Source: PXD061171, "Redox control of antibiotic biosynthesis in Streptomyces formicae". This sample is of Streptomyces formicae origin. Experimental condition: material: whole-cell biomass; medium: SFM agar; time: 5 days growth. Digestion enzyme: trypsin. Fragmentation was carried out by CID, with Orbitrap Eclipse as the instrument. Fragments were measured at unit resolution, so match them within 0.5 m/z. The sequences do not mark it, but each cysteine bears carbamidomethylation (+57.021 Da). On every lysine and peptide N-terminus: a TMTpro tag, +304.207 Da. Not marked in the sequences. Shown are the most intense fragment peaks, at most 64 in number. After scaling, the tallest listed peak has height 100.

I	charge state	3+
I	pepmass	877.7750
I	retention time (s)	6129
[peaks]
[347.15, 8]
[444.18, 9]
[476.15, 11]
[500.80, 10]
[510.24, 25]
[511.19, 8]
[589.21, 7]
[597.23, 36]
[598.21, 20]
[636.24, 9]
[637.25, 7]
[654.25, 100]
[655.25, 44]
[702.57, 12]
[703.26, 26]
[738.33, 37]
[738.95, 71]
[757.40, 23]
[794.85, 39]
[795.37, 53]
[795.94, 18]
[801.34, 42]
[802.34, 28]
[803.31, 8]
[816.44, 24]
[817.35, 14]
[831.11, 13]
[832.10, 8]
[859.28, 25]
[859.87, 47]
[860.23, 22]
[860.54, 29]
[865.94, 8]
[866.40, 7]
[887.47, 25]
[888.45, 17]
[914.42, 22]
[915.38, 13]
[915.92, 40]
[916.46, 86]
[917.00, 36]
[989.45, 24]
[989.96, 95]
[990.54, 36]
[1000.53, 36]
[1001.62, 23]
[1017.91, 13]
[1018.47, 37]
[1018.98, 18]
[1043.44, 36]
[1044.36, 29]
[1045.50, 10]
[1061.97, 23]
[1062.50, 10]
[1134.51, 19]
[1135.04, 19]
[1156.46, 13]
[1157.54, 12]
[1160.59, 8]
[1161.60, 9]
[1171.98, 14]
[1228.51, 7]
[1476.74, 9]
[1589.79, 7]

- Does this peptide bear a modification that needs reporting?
  No modifications to list.

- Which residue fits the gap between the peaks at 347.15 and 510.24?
  The distance between the peaks is 163.09, which fits the residue mass of tyrosine (Y), 163.06.

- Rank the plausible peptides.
  AQQALALCDEAIELFGSYGDR (confidence 0.99)

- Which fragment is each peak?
  y3 347.15 | b7^2 500.80 | y4 510.24 | y4 M+1 511.19 | y5 597.23 | y6-H2O 636.24 | y6 654.25 | y6 M+1 655.25 | b4 or b10^2 703.26 | b11^2 738.33 | b12^2 795.37 | y7 801.34 | y7 M+1 802.34 | b5 or y14^2 816.44 | b13^2 859.87 | b6 887.47 | b6 M+1 888.45 | y8 914.42 | y8 M+1 915.38 | b14^2 916.46 | b15^2 989.96 | y18^2 or b7 1000.53 | b16^2 1018.47 | y9 1043.44 | y9 M+1 1044.36 | b17^2 1061.97 | y10 1156.46 | y10 M+1 1157.54 | b8 1160.59 | b19^2 1171.98

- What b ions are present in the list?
  b6, b7, b8, b11, b12, b13, b14, b15, b16, b17 and b19.

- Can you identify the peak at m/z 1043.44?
  The peak at m/z 1043.44 comes from y9, that is, the last 9 residues (ELFGSYGDR), charge 1+.

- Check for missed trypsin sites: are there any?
  None.